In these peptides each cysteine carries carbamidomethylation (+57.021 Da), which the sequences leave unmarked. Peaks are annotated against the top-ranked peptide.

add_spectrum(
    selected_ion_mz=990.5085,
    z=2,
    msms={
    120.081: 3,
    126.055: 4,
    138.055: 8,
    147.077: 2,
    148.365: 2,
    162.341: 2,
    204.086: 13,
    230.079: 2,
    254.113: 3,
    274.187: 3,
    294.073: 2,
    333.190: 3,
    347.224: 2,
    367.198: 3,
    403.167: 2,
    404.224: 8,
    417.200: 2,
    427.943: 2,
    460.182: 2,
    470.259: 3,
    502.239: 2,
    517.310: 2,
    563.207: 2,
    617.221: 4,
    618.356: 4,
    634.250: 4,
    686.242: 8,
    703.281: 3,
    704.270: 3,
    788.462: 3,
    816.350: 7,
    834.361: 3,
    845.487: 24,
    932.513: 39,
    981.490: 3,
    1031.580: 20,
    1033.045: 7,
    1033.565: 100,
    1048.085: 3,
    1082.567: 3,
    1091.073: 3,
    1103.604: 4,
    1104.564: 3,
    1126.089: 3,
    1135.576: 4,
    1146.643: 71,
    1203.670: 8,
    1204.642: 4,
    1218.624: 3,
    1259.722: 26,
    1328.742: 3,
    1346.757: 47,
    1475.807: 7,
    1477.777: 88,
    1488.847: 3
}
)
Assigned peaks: 120.08 -> immonium F | 230.08 -> int. DN | 333.19 -> y(3) | 404.22 -> y(4) | 517.31 -> y(5) | 617.22 -> b(6)-NH3 | 618.36 -> y(6) | 634.25 -> b(6) | 703.28 -> b(7)-H2O | 788.46 -> y(8) | 816.35 -> b(8)-H2O | 834.36 -> b(8) | 845.49 -> y(9) | 932.51 -> y(10) | 981.49 -> p-H2O^2+ | 1033.57 -> y(11) | 1146.64 -> y(12) | 1259.72 -> y(13) | 1328.74 -> y(14)-H2O | 1346.76 -> y(14) | 1475.81 -> y(15)
Best match: AGFDNESLLTSGGLTIAGTR
Estimated confidence: 99%
Chemical formula: C84H138N24O31
Calculated monoisotopic mass: 1978.9960 Da
Backbone bonds with an ion: 12 of 19
Protein's organism: Trichoplusia ni
Termini: one end was not made by the enzyme

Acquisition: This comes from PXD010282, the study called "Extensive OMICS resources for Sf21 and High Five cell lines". The study covers Spodoptera frugiperda and Trichoplusia ni. Sample conditions: strain: High Five; material: cells; extract: tryptic peptides, high pH reversed-phase prefractionated; method: MaxQuant Andromeda peak list, HCD FTMS. Protease for the digest: trypsin. These are deconvoluted peaks, so an ion of higher charge, the precursor included, can appear at its 1+ m/z.